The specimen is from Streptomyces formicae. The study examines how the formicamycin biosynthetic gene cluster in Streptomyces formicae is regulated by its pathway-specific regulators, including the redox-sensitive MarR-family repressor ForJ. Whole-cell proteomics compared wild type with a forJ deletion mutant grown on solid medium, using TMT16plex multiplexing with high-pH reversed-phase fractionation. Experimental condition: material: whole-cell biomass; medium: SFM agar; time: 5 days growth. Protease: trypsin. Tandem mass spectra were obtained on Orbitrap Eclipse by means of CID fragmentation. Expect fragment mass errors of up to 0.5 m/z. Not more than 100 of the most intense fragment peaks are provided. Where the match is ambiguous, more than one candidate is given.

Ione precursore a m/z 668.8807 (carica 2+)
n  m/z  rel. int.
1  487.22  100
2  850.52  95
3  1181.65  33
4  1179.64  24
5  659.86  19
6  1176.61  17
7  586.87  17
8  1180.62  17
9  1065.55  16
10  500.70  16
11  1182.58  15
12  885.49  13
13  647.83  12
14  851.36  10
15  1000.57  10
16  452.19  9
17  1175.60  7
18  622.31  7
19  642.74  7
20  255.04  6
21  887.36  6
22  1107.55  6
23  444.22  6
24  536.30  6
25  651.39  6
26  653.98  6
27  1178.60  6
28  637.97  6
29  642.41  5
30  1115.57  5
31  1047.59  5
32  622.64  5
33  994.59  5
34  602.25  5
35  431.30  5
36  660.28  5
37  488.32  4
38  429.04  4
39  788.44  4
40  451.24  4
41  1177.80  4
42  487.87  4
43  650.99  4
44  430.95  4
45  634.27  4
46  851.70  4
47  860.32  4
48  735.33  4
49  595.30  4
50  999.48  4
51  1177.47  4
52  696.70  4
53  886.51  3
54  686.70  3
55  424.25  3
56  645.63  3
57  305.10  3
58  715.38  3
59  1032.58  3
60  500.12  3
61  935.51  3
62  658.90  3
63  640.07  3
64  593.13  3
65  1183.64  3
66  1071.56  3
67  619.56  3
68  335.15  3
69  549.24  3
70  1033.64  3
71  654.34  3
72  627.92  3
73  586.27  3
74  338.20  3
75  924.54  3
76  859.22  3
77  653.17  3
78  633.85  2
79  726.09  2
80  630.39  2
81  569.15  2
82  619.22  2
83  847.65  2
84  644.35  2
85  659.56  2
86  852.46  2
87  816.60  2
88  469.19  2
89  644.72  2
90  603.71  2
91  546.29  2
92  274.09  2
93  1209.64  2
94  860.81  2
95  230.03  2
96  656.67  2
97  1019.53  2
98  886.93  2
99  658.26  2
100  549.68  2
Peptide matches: {"(tmtpro)-FGLLDGSAPR": 0.99}
Modified residues: a TMTpro tag on the N-terminus; Molecular formula: C54[13C]7H98N14[15N]2O17; Calculated monoisotopic mass: 1335.7471 Da; Explained intensity: 41%; Cleavages seen: 6 of 9; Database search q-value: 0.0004; Stretches of unproven order: G2-L3, G6-S7, P9-R10
Interpreted peaks: {"424.25": "a1", "452.19": "b1", "469.19": "y5-H2O", "487.22": "y5", "602.25": "y6", "622.31": "b3", "659.86": "prec-H2O 2+", "715.38": "y7", "850.52": "b5", "851.36": "b5 M+1", "885.49": "y9", "886.51": "y9 M+1", "994.59": "b7", "1047.59": "b8-H2O", "1065.55": "b8"}